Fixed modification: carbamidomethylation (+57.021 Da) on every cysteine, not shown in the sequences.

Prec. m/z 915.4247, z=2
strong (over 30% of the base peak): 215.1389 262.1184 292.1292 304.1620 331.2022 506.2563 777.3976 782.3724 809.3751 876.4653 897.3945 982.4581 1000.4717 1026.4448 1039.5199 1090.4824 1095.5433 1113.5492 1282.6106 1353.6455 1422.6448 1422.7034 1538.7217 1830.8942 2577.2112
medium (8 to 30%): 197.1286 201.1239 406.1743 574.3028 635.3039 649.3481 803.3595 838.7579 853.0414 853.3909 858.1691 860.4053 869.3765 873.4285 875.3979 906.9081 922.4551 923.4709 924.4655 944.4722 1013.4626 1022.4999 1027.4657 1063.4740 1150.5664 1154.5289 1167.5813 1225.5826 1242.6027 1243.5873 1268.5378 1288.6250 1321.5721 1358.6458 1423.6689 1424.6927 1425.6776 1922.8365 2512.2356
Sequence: YQNAADQYVQAANAFR
Match confidence: good, 90%
Formula: C80H116N24O26; Calculated monoisotopic mass: 1828.8493 Da; Share of listed intensity explained: 25%; Bond coverage: 9 of 15; Protein match: Vesicular-fusion protein SEC17 (SMACR_02395, A0A8S8ZJ07); Location: 33-48; Protein's organism: Sordaria macrospora; Neutral mass: 1828.835 Da; Order not shown by the fragments: Y1-Q2, A11-R16
Peak annotations: y6 (649.3481), y7 (777.3976), y8 (876.4653), y9 (1039.5199), y10 (1167.5813), y11 (1282.6106), y12 (1353.6455), y13 (1424.6927), y14 (1538.7217), b2 (292.1292), b3 (406.1743), y9-NH3 (1022.4999), y10-NH3 (1150.5664), precursor-NH3 2+ (906.9081)

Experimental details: Organism(s): Sordaria macrospora. Conditions of this sample: material: mycelium; medium: biomalt maize medium (BMM), liquid; time: 3 days growth; extract: anti-TagRFP-T pulldown, in-gel tryptic digest. The peptides result from digestion with trypsin. What were the spectra measured on? Q Exactive HF. Processing: isotope clusters collapsed and converted to charge 1; other peaks left as measured.